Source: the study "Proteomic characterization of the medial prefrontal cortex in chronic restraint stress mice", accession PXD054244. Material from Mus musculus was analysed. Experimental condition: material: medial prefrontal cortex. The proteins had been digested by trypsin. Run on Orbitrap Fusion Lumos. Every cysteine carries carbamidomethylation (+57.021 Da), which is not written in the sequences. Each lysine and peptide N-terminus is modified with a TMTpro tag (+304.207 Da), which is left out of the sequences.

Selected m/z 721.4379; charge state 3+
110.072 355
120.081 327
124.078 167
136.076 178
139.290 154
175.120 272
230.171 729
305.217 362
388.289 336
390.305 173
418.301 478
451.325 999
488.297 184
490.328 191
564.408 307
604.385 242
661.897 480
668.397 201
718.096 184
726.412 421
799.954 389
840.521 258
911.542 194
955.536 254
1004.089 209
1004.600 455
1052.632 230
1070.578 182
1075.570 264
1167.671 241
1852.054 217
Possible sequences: {"LKEIDDEFIK": "99%"}
Mods: only the fixed ones
Formula: C81[13C]21H167N15[15N]6O28
Matched intensity: 46%
Cleavages seen: 7 of 9
Source protein: Atlastin-1 (Atl1, Q8BH66)
Location: 286-295
Precursor neutral mass: 2161.292 Da
Ion assignments:
| m/z | ion |
|---|---|
| 120.081 | imm(F) |
| 305.217 | tag ion |
| 390.305 | a1 |
| 418.301 | b1 |
| 451.325 | y1 |
| 490.328 | b3++ |
| 564.408 | y2 |
| 604.385 | b5++ |
| 661.897 | b6++ |
| 799.954 | b8++ |
| 840.521 | y4 |
| 1070.578 | y6 |